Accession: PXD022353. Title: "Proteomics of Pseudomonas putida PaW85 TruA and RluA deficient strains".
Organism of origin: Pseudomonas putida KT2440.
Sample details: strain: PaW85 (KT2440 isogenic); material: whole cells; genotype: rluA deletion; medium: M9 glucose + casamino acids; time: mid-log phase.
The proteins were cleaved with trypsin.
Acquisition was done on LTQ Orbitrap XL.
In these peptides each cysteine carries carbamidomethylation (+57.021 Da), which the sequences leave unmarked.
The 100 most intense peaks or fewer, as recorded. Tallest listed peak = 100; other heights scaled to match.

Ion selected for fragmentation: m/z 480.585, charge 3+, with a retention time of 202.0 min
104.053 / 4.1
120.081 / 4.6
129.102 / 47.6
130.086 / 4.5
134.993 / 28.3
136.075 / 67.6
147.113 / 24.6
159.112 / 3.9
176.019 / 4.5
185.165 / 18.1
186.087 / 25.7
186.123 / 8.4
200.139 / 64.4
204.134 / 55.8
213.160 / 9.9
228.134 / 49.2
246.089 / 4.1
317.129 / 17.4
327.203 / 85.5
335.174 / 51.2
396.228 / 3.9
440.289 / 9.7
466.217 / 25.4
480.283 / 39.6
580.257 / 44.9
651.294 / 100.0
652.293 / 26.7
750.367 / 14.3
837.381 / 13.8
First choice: NLVLYSVANMMGK
Estimated confidence: 99%
Mods: none
Calculated mass: 1438.7312 Da
Cleavages seen: 10 of 12
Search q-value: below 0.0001
Source protein: DUF4174 domain-containing protein (PP_2396, Q88K95)
Position in protein: 79-91
Taxon: Pseudomonas putida
Peak assignments: y1+ at 147.113; y2+ at 204.134; y3+ at 335.174; y4+ at 466.217; y5+ at 580.257; y6+ at 651.294; y7+ at 750.367; b2+ at 228.134; b3+ at 327.203; b4+ at 440.289; y1-H2O+ at 129.102; y1-NH3+ at 130.086; y2-H2O+ at 186.123; a2+ at 200.139; internal LV-CO at 185.165; internal AN at 186.087; internal LV at 213.160; internal NM at 246.089; internal ANM at 317.129; imm M at 104.053; imm Y at 136.075; y6+ isotope at 652.293